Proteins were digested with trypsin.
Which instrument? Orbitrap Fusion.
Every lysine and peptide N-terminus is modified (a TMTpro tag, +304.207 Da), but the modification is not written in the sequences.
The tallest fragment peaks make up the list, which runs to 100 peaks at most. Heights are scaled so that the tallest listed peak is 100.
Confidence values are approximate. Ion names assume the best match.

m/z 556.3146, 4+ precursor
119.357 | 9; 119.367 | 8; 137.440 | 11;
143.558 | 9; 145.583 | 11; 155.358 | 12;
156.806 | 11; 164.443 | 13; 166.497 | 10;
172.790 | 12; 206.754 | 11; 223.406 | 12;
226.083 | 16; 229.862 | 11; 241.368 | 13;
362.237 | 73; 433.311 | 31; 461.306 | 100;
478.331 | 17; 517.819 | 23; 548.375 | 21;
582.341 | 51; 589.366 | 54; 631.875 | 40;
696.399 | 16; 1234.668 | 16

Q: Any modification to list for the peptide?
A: No, nothing to report.

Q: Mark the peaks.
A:
b1: 362.237
a2: 433.311
b2: 461.306
y7^2+: 517.819
y2: 548.375
y8^2+: 582.341
b3: 589.366
y9^2+: 631.875
y10^2+: 696.399

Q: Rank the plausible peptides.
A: {"GVQNQEVETTGARPK": 0.99}

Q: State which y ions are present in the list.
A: y2, y7, y8, y9 and y10.

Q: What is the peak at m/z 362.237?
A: m/z: 362.237 | Ion: b1 | Description: the first residue (G), charge 1+

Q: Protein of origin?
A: BTB/POZ domain-containing protein 8 (Btbd8, D3YUB6), residues 670 to 684.

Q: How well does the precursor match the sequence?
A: Error in ppm: -0.9 (calculated m/z 556.3151).